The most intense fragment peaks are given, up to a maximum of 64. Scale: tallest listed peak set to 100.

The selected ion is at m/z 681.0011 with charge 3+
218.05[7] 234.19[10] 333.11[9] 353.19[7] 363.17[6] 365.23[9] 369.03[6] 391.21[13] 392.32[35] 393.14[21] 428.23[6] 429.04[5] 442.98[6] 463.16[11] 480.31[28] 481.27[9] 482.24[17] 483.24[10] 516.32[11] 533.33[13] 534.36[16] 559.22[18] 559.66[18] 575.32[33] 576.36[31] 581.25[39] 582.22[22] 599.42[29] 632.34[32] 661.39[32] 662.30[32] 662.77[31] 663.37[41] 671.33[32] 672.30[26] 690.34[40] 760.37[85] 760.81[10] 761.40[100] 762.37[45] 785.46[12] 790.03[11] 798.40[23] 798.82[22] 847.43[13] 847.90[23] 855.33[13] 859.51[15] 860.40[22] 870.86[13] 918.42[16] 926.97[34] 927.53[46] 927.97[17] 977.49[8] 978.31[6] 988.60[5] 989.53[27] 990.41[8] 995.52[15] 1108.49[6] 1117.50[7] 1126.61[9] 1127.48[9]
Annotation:
* 760.37 = y7
* 926.97 = y17++
* 575.32 = b6
* 662.30 = y18+++
* 661.39 = y6
* 847.90 = b16++ or y15++
* 798.40 = y14++
* 533.33 = y5 or b10++
* 847.43 = y8
* 516.32 = y5-NH3
* 234.19 = y2
* 218.05 = a3
* 428.23 = b5-H2O
Best match: GMGTVEFTKNESVQDAISK [very high, 99%]
Elemental formula: C86H141N23O32S
Calculated mass: 2039.9834 Da
Precursor error: -0.9 ppm
Bond coverage: 8 of 18
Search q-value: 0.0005
Precursor neutral mass: 2039.981 Da

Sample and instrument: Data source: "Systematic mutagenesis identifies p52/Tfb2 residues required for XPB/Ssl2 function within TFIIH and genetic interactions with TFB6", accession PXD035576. Sample organism: Saccharomyces cerevisiae. The sample: material: Rad3-protein A immunoprecipitate (TFIIH) from whole-cell extract; medium: CSM minus leucine; extract: IgG pull-down, TEV elution, trypsin digest. The proteins had been digested by trypsin. The experiment used Orbitrap Eclipse as its mass spectrometer. Fragment m/z values are accurate only to about 0.5.